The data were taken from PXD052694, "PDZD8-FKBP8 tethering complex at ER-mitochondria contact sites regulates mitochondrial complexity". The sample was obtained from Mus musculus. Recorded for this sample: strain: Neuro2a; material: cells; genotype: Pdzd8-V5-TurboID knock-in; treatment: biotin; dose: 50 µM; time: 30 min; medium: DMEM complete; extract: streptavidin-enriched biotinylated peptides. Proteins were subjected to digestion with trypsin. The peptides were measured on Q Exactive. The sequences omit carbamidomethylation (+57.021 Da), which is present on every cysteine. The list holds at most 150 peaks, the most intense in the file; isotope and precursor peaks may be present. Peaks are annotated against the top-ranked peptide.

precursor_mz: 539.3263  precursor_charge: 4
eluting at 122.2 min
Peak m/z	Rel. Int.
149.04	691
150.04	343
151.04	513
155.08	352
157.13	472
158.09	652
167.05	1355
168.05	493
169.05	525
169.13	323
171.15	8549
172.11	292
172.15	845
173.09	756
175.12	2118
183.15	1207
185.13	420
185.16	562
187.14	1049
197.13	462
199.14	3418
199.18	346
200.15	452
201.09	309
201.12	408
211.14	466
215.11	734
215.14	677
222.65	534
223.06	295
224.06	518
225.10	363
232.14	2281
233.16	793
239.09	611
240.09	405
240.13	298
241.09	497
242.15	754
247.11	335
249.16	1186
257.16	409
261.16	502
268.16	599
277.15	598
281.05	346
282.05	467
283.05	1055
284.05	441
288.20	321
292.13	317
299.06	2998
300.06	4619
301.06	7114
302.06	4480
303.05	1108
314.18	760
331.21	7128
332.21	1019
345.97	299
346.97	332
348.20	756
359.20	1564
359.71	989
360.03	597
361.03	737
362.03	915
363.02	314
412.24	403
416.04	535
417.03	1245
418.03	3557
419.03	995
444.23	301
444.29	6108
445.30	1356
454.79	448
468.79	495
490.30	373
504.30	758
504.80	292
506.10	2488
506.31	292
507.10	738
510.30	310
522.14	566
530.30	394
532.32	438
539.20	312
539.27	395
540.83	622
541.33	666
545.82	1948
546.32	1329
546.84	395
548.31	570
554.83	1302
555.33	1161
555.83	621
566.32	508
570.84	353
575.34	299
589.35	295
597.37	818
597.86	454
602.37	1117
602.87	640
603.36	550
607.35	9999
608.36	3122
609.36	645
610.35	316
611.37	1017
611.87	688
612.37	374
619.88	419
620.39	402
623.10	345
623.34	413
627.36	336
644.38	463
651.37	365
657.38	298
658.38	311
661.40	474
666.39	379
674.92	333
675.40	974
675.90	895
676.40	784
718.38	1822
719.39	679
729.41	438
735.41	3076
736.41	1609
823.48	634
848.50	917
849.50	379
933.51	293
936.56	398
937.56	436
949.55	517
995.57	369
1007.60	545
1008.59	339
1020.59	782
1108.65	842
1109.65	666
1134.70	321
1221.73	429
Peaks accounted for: 155.08 -> AT-H2O internal, 157.13 -> IA-CO internal, 158.09 -> y1-NH3, 169.13 -> VP-CO internal, 171.15 -> a2, 172.15 -> a2 13C, 173.09 -> AT internal, 175.12 -> y1, 183.15 -> PL-CO internal, 185.13 -> IA internal, 187.14 -> TL-CO internal, 197.13 -> VP internal, 199.14 -> b2, 200.15 -> b2 13C, 201.12 -> SL internal, 211.14 -> PL internal, 215.11 -> y2-NH3, 215.14 -> TL internal, 222.65 -> y4 2+, 225.10 -> HS internal, 232.14 -> y2, 233.16 -> FI-CO internal, 242.15 -> LQ internal, 249.16 -> YI-CO internal, 261.16 -> FI internal, 277.15 -> YI internal, 292.13 -> QY internal, 314.18 -> y3-NH3, 331.21 -> y3, 332.21 -> y3 13C, 348.20 -> PLH internal, 444.29 -> y4, 445.30 -> y4 13C, 548.31 -> PLHSL internal, 607.35 -> y5, 608.36 -> y5 13C, 609.36 -> y5 13C2, 718.38 -> y6-NH3, 719.39 -> y6-NH3 13C, 735.41 -> y6, 736.41 -> y6 13C, 848.50 -> y7, 849.50 -> y7 13C, 949.55 -> y8, 1020.59 -> y9, 1134.70 -> b10
Assignment: VVPLHSLKFIATLQYIVGR (confidence 0.99)
Molecular formula: C103H168N26O24
Theoretical neutral mass: 2153.2725 Da
Share of listed intensity explained: 47%